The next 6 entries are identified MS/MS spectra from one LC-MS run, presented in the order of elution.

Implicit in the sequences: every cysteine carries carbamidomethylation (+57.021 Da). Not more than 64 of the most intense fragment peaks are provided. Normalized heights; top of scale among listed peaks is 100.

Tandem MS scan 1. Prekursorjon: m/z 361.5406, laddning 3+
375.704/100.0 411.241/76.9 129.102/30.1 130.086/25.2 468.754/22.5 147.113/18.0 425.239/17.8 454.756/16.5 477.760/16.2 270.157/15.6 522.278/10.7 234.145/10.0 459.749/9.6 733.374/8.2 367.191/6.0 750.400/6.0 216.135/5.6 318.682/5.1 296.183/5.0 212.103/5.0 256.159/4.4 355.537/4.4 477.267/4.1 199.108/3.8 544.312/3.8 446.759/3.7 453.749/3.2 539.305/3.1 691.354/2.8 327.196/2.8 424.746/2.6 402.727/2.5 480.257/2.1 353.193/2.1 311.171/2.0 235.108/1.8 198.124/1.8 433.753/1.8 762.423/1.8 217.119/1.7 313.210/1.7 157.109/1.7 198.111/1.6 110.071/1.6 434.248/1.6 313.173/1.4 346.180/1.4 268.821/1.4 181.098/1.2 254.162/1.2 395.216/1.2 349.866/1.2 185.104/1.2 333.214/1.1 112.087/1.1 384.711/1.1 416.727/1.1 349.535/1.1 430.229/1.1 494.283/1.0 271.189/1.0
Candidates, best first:
#1 RRPEPNVSK [99%]
Elemental formula: C45H79N17O14 | Organism: Dehalobacter restrictus | Residues the ladder does not order: P3-E4
Ions assigned:
147.113 y1
234.145 y2
333.214 y3
544.312 y5
313.210 b2
157.109 b2^2
539.305 b4
270.157 b4^2
318.682 b5^2
750.400 b6
375.704 b6^2
425.239 b7^2
468.754 b8^2
129.102 y1-18
130.086 y1-17
216.135 y2-18
217.119 y2-17
430.229 y4-17
454.756 y8-18^2
296.183 b2-17
522.278 b4-17
733.374 b6-17
367.191 b6-17^2
416.727 b7-17^2
459.749 b8-18^2
355.537 precursor-18^3
212.103 internal-PN
254.162 internal-RP
311.171 internal-PNV
480.257 internal-RPEP
112.087 imm. R-17

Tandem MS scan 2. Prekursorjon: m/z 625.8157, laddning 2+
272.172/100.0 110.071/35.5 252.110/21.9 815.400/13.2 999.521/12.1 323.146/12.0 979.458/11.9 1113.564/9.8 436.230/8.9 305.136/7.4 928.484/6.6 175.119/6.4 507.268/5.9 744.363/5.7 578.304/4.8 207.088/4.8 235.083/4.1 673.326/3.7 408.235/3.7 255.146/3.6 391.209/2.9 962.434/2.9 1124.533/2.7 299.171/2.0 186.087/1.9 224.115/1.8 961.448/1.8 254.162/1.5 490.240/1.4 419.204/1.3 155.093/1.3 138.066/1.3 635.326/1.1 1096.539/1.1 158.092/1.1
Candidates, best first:
#1 HNAIAAGTQDPR [99%]
Elemental formula: C51H83N19O18 | Residues the ladder does not order: T8-D10
Ions assigned:
175.119 y1
272.172 y2
673.326 y6
744.363 y7
815.400 y8
928.484 y9
999.521 y10
1113.564 y11
252.110 b2
323.146 b3
436.230 b4
507.268 b5
578.304 b6
635.326 b7
979.458 b10
158.092 y1-17
254.162 y2-18
255.146 y2-17
1096.539 y11-17
235.083 b2-17
305.136 b3-18
419.204 b4-17
961.448 b10-18
962.434 b10-17
224.115 a2
408.235 a4
186.087 internal-NA
299.171 internal-NAI
110.071 imm. H

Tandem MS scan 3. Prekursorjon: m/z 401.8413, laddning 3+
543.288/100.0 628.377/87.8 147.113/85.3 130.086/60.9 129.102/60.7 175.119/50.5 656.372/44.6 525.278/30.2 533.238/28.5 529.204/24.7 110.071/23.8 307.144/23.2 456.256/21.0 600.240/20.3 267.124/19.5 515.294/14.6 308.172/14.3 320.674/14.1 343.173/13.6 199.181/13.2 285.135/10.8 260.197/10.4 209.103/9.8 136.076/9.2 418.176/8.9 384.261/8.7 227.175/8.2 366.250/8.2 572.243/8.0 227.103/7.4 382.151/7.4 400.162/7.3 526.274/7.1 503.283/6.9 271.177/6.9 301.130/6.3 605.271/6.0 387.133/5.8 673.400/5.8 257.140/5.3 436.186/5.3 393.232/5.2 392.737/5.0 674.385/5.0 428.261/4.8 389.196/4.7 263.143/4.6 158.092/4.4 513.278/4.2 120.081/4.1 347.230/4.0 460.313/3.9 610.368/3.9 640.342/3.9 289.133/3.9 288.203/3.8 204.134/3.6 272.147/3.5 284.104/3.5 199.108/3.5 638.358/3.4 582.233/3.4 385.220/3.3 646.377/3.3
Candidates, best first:
#1 HFDEAAPECK [99%]
Elemental formula: C51H74N14O18S | Organism: Dehalobacter restrictus | Residues the ladder does not order: H1-F2
Ions assigned:
147.113 y1
307.144 y2
436.186 y3
533.238 y4
267.124 y4^2
285.135 b2
400.162 b3
529.204 b4
600.240 b5
129.102 y1-18
130.086 y1-17
289.133 y2-18
418.176 y3-18
382.151 b3-18
582.233 b5-18
257.140 a2
572.243 a5
387.133 internal-PEC
110.071 imm. H
120.081 imm. F

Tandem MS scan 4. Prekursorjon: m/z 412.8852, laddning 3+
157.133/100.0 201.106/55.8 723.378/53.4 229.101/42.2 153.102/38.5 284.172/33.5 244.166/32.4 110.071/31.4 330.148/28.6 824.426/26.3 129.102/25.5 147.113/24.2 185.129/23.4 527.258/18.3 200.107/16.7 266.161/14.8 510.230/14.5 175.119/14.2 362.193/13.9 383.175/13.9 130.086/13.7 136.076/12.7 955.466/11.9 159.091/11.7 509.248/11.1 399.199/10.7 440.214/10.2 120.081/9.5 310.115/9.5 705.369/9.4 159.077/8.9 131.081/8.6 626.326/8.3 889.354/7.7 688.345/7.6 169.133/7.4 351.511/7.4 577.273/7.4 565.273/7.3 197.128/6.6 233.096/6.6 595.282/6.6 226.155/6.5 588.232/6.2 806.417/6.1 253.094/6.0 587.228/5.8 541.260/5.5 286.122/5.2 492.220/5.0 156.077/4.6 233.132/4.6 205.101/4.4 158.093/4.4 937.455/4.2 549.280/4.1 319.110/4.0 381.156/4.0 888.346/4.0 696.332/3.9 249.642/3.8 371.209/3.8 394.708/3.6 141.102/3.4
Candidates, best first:
#1 ALPMTPVQDHK [99%]
Elemental formula: C54H89N15O16S | Organism: Dehalobacter restrictus | Residues the ladder does not order: A1-L2
Ions assigned:
147.113 y1
284.172 y2
399.199 y3
527.258 y4
626.326 y5
723.378 y6
362.193 y6^2
824.426 y7
955.466 y8
351.511 y9^3
185.129 b2
129.102 y1-18
130.086 y1-17
266.161 y2-18
509.248 y4-18
510.230 y4-17
705.369 y6-18
806.417 y7-18
937.455 y8-18
157.133 a2
169.133 internal-PV-28
197.128 internal-PV
201.106 internal-PM-28
205.101 internal-MT-28
229.101 internal-PM
233.096 internal-MT
253.094 internal-DH
330.148 internal-PMT
440.214 internal-PVQD
577.273 internal-PVQDH
110.071 imm. H

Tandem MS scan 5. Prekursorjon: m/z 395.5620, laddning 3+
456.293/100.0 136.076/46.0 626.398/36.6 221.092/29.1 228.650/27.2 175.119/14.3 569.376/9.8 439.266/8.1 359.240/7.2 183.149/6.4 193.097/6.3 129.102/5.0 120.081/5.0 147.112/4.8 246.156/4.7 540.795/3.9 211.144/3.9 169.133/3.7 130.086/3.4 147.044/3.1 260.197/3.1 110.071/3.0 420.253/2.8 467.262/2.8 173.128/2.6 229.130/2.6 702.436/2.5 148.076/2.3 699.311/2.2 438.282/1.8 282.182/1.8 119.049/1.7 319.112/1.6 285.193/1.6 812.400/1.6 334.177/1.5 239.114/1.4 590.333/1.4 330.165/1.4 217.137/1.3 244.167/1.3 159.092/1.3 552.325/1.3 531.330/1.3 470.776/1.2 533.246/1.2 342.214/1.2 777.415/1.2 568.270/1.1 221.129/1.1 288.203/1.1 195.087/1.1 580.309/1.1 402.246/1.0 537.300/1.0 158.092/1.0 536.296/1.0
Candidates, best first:
#1 LMTHTDLLIK [90%]
Elemental formula: C53H93N13O15S | Organism: Dehalobacter restrictus | Residues the ladder does not order: T5-D6
Ions assigned:
147.112 y1
260.197 y2
702.436 y6
420.253 y7^2
470.776 y8^2
536.296 y9^2
699.311 b6
812.400 b7
129.102 y1-18
130.086 y1-17
217.137 a2
110.071 imm. H
Probably mixed in: YGLPIAR/2 at m/z 395.23, with y1 175.119, b2 221.092, y2 246.156, b3 334.177, y3 359.240, y4 456.293, y5 569.376, y6 626.398

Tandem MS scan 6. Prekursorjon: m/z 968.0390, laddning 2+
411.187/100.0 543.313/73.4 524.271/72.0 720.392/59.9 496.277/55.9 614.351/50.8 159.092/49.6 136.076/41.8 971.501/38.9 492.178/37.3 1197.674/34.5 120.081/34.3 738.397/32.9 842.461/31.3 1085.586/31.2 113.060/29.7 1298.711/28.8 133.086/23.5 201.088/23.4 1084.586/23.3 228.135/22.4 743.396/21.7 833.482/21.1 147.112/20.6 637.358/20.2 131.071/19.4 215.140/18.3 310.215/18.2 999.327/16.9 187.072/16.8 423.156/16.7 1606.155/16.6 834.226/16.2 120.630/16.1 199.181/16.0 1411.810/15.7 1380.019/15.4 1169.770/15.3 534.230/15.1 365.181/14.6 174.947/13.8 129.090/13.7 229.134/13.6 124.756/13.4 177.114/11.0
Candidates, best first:
#1 [-17.0265]-QLADIITLLEVEAPEVAK [99%]
Elemental formula: C88H147N19O29 | Organism: Dehalobacter restrictus | Residues the ladder does not order: Q1-D4, P14-A17
Ions assigned:
147.112 y1
543.313 y5
614.351 y6
743.396 y7
842.461 y8
971.501 y9
1084.586 y10
1197.674 y11
1298.711 y12
1411.810 y13
411.187 b4
524.271 b5
637.358 b6
738.397 b7
720.392 b7-18
833.482 b8-18
496.277 a5
187.072 internal-AD
201.088 internal-EA
215.140 internal-IT
1085.586 y10 isotope

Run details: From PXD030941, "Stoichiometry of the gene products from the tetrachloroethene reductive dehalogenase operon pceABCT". Sample origin: Dehalobacter restrictus. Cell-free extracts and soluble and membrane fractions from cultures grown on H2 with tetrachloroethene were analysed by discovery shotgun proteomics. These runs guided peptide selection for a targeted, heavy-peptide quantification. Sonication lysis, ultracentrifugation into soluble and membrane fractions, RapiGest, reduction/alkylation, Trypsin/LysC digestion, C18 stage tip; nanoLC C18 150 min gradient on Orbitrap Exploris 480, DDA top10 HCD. Digestion of the proteins employed trypsin. Mass spectrometer Orbitrap Exploris 480, fragmentation HCD.